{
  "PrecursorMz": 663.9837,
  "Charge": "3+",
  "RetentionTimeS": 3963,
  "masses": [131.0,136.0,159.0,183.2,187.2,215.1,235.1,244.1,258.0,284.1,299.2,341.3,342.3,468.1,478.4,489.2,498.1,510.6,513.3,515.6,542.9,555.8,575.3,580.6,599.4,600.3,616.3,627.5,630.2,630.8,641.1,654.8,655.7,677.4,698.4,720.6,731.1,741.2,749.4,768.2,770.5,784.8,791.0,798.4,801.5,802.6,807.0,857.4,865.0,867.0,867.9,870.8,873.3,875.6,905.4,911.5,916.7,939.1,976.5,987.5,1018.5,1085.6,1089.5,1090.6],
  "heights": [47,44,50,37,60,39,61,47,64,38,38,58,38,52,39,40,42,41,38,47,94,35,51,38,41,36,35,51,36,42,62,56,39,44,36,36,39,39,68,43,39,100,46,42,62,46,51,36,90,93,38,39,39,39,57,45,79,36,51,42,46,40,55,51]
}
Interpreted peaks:
m/z 284.1: y2
m/z 905.4: y8
m/z 1018.5: y9
m/z 1089.5: y10
m/z 580.6: y11++
m/z 630.2: y12++
m/z 801.5: y15++
m/z 867.0: y16++
m/z 916.7: y17++
m/z 159.0: b2
m/z 1085.6: b11
m/z 131.0: a2
Top hit: SAVMENVVAALC(cam)GSSTEKH
Conf.: secure, 99%
Mods: carbamidomethylation on C12
Formula: C81H136N24O30S2
Mass error: -0.1 ppm
Explained intensity: 21%
Bonds covered: 9 of 18
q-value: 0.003
Measured neutral mass: 1988.929 Da
Order taken from the database: S1-A2, E5-V7, C12-E17, K18-H19

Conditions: Peptides were generated by digestion with trypsin. Spectra were recorded on Orbitrap Fusion using HCD fragmentation. MS2 resolution: low (0.5 m/z tolerance).